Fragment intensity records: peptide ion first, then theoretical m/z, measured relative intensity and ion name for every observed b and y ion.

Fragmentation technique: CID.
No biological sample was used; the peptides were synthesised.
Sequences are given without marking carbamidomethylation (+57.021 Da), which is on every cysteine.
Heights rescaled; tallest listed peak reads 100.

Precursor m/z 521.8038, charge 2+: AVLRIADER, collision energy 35
171.113[1] = b2
175.119[10] = y1
277.195[1] = b5 2+
284.197[1] = b3
302.158[1] = y5 2+
304.162[76] = y2
370.227[1] = b7 2+
380.209[1] = y6 2+
419.188[1] = y3
434.748[1] = b8 2+
436.751[1] = y7 2+
440.298[2] = b4
486.285[1] = y8 2+
490.226[5] = y4
553.382[1] = b5
603.310[4] = y5
624.419[2] = b6
739.446[100] = b7
759.411[1] = y6
868.489[13] = b8
872.495[1] = y7
971.563[1] = y8

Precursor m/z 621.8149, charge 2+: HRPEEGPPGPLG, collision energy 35
189.123[2] = y2
286.176[12] = y3
294.167[64] = b2
343.198[4] = y4
353.667[1] = b6 2+
391.220[2] = b3
402.193[6] = b7 2+
440.250[18] = y5
450.720[7] = b8 2+
479.230[16] = b9 2+
520.263[11] = b4
527.757[25] = b10 2+
537.303[54] = y6
553.285[5] = y11 2+
584.299[100] = b11 2+
594.325[27] = y7
649.305[23] = b5
706.327[21] = b6
723.367[4] = y8
803.379[17] = b7
852.410[1] = y9
900.432[6] = b8
949.463[88] = y10
957.454[23] = b9
1054.506[1] = b10
1105.564[7] = y11

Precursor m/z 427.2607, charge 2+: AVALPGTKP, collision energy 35
171.113[25] = b2
242.150[23] = b3
244.166[7] = y2
250.147[3] = y5 2+
306.689[2] = y6 2+
342.208[5] = y7 2+
345.213[3] = y3
355.234[70] = b4
369.729[11] = b8 2+
402.235[2] = y4
452.287[2] = b5
499.287[100] = y5
610.356[8] = b7
612.372[15] = y6
683.409[87] = y7
738.451[65] = b8
782.477[1] = y8

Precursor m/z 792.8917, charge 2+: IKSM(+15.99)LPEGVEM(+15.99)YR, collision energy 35
242.186[3] = b2
329.218[2] = b3
338.182[1] = y2
385.679[1] = y6 2+
408.220[1] = b7 2+
436.731[1] = b8 2+
450.200[1] = y7 2+
476.254[6] = b4
485.218[5] = y3
486.265[8] = b9 2+
498.726[2] = y8 2+
555.268[2] = y9 2+
589.338[16] = b5
614.260[8] = y4
624.304[1] = b11 2+
628.786[1] = y10 2+
672.302[4] = y11 2+
686.391[1] = b6
713.329[2] = y5
736.350[15] = y12 2+
770.350[16] = y6
815.433[6] = b7
872.455[1] = b8
899.393[3] = y7
971.523[5] = b9
996.445[100] = y8
1100.566[4] = b10
1109.530[13] = y9
1247.601[1] = b11
1256.565[6] = y10
1343.597[31] = y11
1410.664[1] = b12

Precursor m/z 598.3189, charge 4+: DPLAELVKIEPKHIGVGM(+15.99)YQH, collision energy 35
213.087[17] = b2
224.103[1] = y3 2+
284.135[6] = y2
297.621[2] = y4 2+
326.131[85] = y5 2+
326.171[85] = b3
353.168[3] = y9 3+
375.666[10] = y6 2+
397.208[52] = b4
404.176[4] = y7 2+
428.217[14] = y11 3+
445.262[3] = b12 3+
447.199[20] = y3
460.718[42] = y8 2+
471.231[5] = y12 3+
490.295[11] = b9 2+
490.949[29] = b13 3+
526.251[38] = b5
547.651[46] = b15 3+
580.673[42] = b16 3+
584.647[32] = y15 3+
599.680[1] = b17 3+
603.342[2] = b11 2+
639.335[36] = b6
641.822[82] = y11 2+
651.255[84] = y5
703.047[24] = b19 3+
706.343[51] = y12 2+
735.919[36] = b13 2+
738.403[63] = b7
750.324[35] = y6
759.080[30] = y20 3+
762.885[59] = y13 2+
792.461[19] = b14 2+
807.345[100] = y7
820.972[13] = b15 2+
826.932[34] = y14 2+
866.498[13] = b8
870.506[21] = b16 2+
876.467[14] = y15 2+
920.429[56] = y8
933.009[4] = y16 2+
972.535[6] = b18 2+
979.582[12] = b9
997.530[6] = y17 2+
1054.066[5] = b19 2+
1057.488[8] = y9
1089.591[1] = y19 2+
1108.625[11] = b10
1185.583[1] = y10
1205.678[1] = b11
1282.636[1] = y11
1333.773[2] = b12

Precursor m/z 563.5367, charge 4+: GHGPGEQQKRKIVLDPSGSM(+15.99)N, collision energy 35
195.088[4] = b2
252.109[2] = b3
268.117[1] = b6 2+
280.096[6] = y2
332.146[1] = b7 2+
349.162[1] = b4
359.185[1] = b10 3+
367.128[2] = y3
396.175[1] = b8 2+
406.183[1] = b5
424.150[1] = y4
460.223[1] = b9 2+
472.600[1] = b13 3+
487.601[1] = y13 3+
510.295[20] = b14 3+
572.974[2] = y15 3+
580.988[1] = b16 3+
588.800[1] = y11 2+
602.321[1] = b11 2+
608.234[8] = y6
615.988[1] = y16 3+
634.995[5] = y17 3+
658.863[100] = b12 2+
663.284[1] = b7
667.346[1] = y18 3+
686.353[17] = y19 3+
707.029[6] = b20 3+
723.261[1] = y7
730.898[1] = y13 2+
732.039[1] = y20 3+
764.939[1] = b14 2+
791.343[1] = b8
794.927[1] = y14 2+
822.452[8] = b15 2+
836.345[1] = y8
870.979[1] = b16 2+
914.495[1] = b17 2+
923.478[1] = y16 2+
935.414[1] = y9
943.006[2] = b18 2+
951.989[4] = y17 2+
986.522[2] = b19 2+

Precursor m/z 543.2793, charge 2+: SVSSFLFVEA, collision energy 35
187.108[6] = b2
219.098[15] = y2
274.140[1] = b3
318.166[12] = y3
361.172[5] = b4
465.234[100] = y4
508.240[73] = b5
578.318[8] = y5
621.324[53] = b6
725.387[10] = y6
768.393[17] = b7
812.419[2] = y7
867.461[20] = b8
899.451[7] = y8
996.504[10] = b9
998.519[2] = y9

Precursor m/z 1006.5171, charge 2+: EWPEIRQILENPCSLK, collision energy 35
316.129[1] = b2
347.229[2] = y3
413.182[2] = b3
480.745[1] = y8 2+
507.260[5] = y4
537.287[2] = y9 2+
542.225[5] = b4
583.322[2] = b9 2+
601.316[1] = y10 2+
604.312[13] = y5
655.309[6] = b5
679.366[2] = y11 2+
718.355[13] = y6
735.909[6] = y12 2+
753.391[3] = b12 2+
800.430[7] = y13 2+
811.410[11] = b6
833.406[5] = b13 2+
847.398[12] = y7
848.956[22] = y14 2+
933.464[21] = b15 2+
939.468[6] = b7
941.996[100] = y15 2+
960.482[28] = y8
1052.552[9] = b8
1073.566[3] = y9
1165.636[8] = b9
1201.625[4] = y10
1294.679[18] = b10
1357.726[2] = y11
1408.722[12] = b11
1470.810[2] = y12
1665.805[1] = b13
1696.905[2] = y14
1752.837[1] = b14
1865.921[4] = b15

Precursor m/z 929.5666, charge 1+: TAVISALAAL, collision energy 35
272.160[1] = b3
385.245[2] = b4
387.260[1] = y4
458.297[2] = y5
472.277[1] = b5
543.314[7] = b6
545.329[3] = y6
656.398[13] = b7
658.413[16] = y7
727.435[38] = b8
757.482[8] = y8
798.472[100] = b9
828.519[5] = y9

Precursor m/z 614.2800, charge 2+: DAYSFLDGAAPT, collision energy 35
187.071[2] = b2
217.118[50] = y2
288.155[29] = y3
350.135[8] = b3
359.193[1] = y4
416.214[14] = y5
437.167[9] = b4
531.241[50] = y6
584.235[38] = b5
644.325[34] = y7
697.319[67] = b6
791.393[11] = y8
812.346[28] = b7
869.368[4] = b8
878.425[19] = y9
940.405[67] = b9
1011.442[100] = b10
1041.489[3] = y10
1108.495[3] = b11
1112.526[1] = y11

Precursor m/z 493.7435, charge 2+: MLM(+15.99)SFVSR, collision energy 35
175.119[3] = y1
245.132[21] = b2
262.151[14] = y2
298.164[1] = y5 2+
361.219[21] = y3
371.681[17] = y6 2+
392.167[20] = b3
428.223[24] = y7 2+
479.199[7] = b4
508.288[14] = y4
595.320[71] = y5
626.268[7] = b5
725.336[9] = b6
742.355[100] = y6
812.368[2] = b7
855.439[11] = y7

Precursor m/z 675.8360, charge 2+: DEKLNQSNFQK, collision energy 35
245.077[1] = b2
275.171[2] = y2
312.161[1] = y5 2+
364.682[1] = b6 2+
373.172[4] = b3
376.190[1] = y6 2+
408.198[1] = b7 2+
422.240[6] = y3
433.212[1] = y7 2+
465.220[1] = b8 2+
486.256[18] = b4
536.283[7] = y4
538.754[2] = b9 2+
553.801[52] = y9 2+
600.299[9] = b5
602.783[1] = b10 2+
618.323[100] = y10 2+
623.315[20] = y5
728.357[5] = b6
751.373[11] = y6
815.389[3] = b7
865.416[45] = y7
929.432[4] = b8
978.500[38] = y8
1076.501[3] = b9
1106.595[2] = y9
1204.559[7] = b10

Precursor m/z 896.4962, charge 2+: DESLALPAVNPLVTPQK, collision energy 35
275.171[1] = y2
332.109[1] = b3
372.224[5] = y3
445.193[1] = b4
473.272[17] = y4
498.298[2] = y9 2+
516.230[7] = b5
572.340[1] = y5
582.343[1] = y11 2+
629.314[24] = b6
638.885[2] = y12 2+
674.403[1] = y13 2+
685.424[1] = y6
726.367[1] = b7
730.945[2] = y14 2+
774.461[1] = y15 2+
782.477[6] = y7
797.404[1] = b8
995.588[4] = y9
1010.515[4] = b10
1066.625[2] = y10
1107.568[1] = b11
1163.678[100] = y11
1220.652[1] = b12
1276.762[10] = y12
1319.721[16] = b13
1347.799[6] = y13
1420.768[5] = b14
1460.884[3] = y14
1645.880[1] = b16

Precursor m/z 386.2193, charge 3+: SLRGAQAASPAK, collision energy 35
147.113[10] = y1
158.105[1] = y3 2+
179.116[1] = b3 2+
201.123[14] = b2
207.627[1] = b4 2+
218.150[2] = y2
237.140[5] = y5 2+
243.145[11] = b5 2+
272.658[13] = y6 2+
307.174[34] = b6 2+
315.203[27] = y3
336.687[12] = y7 2+
342.693[69] = b7 2+
357.224[15] = b3
372.206[59] = y8 2+
378.212[63] = b8 2+
402.235[67] = y4
414.246[7] = b4
421.728[12] = b9 2+
470.254[59] = b10 2+
473.272[92] = y5
478.767[40] = y10 2+
485.283[29] = b5
505.773[9] = b11 2+
535.309[14] = y11 2+
544.309[100] = y6
613.342[17] = b6
672.367[5] = y7
684.379[8] = b7
755.416[2] = b8